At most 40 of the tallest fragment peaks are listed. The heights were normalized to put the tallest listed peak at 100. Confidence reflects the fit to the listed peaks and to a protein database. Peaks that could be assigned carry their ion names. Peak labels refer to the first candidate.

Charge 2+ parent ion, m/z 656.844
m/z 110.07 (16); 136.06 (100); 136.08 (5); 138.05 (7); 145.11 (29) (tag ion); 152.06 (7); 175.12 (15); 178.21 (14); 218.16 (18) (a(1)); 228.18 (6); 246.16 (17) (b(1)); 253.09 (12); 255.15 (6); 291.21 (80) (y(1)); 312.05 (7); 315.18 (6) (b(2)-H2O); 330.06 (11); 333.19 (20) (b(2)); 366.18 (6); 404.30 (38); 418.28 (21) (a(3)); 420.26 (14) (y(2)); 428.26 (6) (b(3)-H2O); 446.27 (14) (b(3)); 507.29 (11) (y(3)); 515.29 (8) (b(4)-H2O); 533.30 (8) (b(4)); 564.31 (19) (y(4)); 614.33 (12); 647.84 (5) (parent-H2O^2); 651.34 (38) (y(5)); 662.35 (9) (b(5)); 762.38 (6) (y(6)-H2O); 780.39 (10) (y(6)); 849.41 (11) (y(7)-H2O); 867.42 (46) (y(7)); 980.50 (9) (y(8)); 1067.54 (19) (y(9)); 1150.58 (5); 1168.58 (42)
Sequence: [iTRAQ4plex]-TSISESGSEK[iTRAQ4plex]
Chance of being right: 0.99
Explained intensity: 58% | Bond coverage: 9 of 9 | Species: Mus musculus | Residues the ladder does not order: none

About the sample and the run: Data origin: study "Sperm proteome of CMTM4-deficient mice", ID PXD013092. The sample analysed here came from Mus musculus. Experimental condition: material: sperm; itraq mix: Cmtm4 knockout and wild type. The digest was prepared with trypsin. The mass spectrometer was Q Exactive.